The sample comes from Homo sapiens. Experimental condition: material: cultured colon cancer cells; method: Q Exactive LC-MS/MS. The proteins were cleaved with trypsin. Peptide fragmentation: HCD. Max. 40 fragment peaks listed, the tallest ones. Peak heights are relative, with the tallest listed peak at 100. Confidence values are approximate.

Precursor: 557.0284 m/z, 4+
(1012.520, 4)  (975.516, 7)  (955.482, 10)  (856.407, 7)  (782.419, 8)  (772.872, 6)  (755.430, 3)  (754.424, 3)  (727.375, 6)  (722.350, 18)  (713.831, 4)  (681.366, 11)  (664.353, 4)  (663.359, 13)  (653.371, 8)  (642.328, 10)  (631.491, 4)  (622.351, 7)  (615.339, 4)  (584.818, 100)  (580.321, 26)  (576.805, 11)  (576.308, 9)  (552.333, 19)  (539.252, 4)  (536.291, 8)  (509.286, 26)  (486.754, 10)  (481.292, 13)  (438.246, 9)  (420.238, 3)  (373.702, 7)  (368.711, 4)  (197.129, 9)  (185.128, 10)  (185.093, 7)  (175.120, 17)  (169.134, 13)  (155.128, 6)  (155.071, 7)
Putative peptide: RPPSAATTC[Carbamidomethyl]DPVVEEHFRR
Match confidence: very strong, 99%
Mods: carbamidomethylation on C9
Formula: C94H149N31O30S
Theoretical neutral mass: 2224.0807 Da
Precursor mass error: +1.7 ppm
Share of listed intensity explained: 81%
Source protein: Transcription cofactor vestigial-like protein 4 (VGLL4, Q14135)
Protein positions: 197-215
Protein's organism: Homo sapiens
Observed mass: 2224.084 Da
Peak identities:
(1012.520, 4)(unassigned)  (975.516, 7)(unassigned)  (955.482, 10)(y7-NH3)  (856.407, 7)(y6-NH3)  (782.419, 8)(b8)  (772.872, 6)(y12^2+)  (755.430, 3)(unassigned)  (754.424, 3)(a8)  (727.375, 6)(y5-NH3)  (722.350, 18)(y11^2+)  (713.831, 4)(y11-NH3^2+)  (681.366, 11)(b7)  (664.353, 4)(b7-NH3)  (663.359, 13)(b7-H2O)  (653.371, 8)(a7)  (642.328, 10)(y10^2+)  (631.491, 4)(unassigned)  (622.351, 7)(unassigned)  (615.339, 4)(unassigned)  (584.818, 100)(y9^2+)  (580.321, 26)(b6)  (576.805, 11)(y9-NH3^2+ M+1)  (576.308, 9)(y9-NH3^2+)  (552.333, 19)(unassigned)  (539.252, 4)(unassigned)  (536.291, 8)(y8^2+)  (509.286, 26)(b5)  (486.754, 10)(y7^2+)  (481.292, 13)(a5)  (438.246, 9)(b4)  (420.238, 3)(b4-H2O)  (373.702, 7)(unassigned)  (368.711, 4)(unassigned)  (197.129, 9)(int PV)  (185.128, 10)(unassigned)  (185.093, 7)(int PS)  (175.120, 17)(y1)  (169.134, 13)(int PV-CO)  (155.128, 6)(unassigned)  (155.071, 7)(unassigned)